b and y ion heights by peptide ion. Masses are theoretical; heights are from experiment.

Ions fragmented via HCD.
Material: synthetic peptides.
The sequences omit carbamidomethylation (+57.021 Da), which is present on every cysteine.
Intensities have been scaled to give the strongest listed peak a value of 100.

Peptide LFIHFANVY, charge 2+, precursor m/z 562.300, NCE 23
182.081 86 y1
261.160 8 b2
281.150 26 y2
395.193 2 y3
422.229 19 b7 2+
432.224 1 y7 2+
471.763 26 b8 2+
511.303 5 b4
613.298 1 y5
658.371 5 b5
729.408 11 b6
750.357 2 y6
843.451 83 b7
863.441 11 y7
942.520 100 b8
1010.509 4 y8

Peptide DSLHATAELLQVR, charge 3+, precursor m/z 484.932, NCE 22
175.119 7 y1
201.627 3 y3 2+
203.066 2 b2
258.169 24 y4 2+
274.187 21 y2
313.151 1 b6 2+
314.711 17 y5 2+
348.669 6 b7 2+
379.232 1 y6 2+
402.246 100 y3
413.190 22 b8 2+
453.209 3 b4
469.733 19 b9 2+
515.330 97 y4
524.246 6 b5
526.275 4 b10 2+
625.294 10 b6
625.864 2 y11 2+
628.414 38 y5
696.331 17 b7
757.457 7 y6
825.374 87 b8
828.494 2 y7
938.458 48 b9
1051.542 3 b10

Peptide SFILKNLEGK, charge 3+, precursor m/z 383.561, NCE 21
204.134 6 y2
235.108 18 b2
333.177 2 y3
344.703 8 y6 2+
348.192 3 b3
401.245 31 y7 2+
446.261 2 y4
457.787 100 y8 2+
461.276 8 b4
531.321 11 y9 2+
560.304 9 y5
688.399 16 y6
703.414 1 b6
801.483 6 y7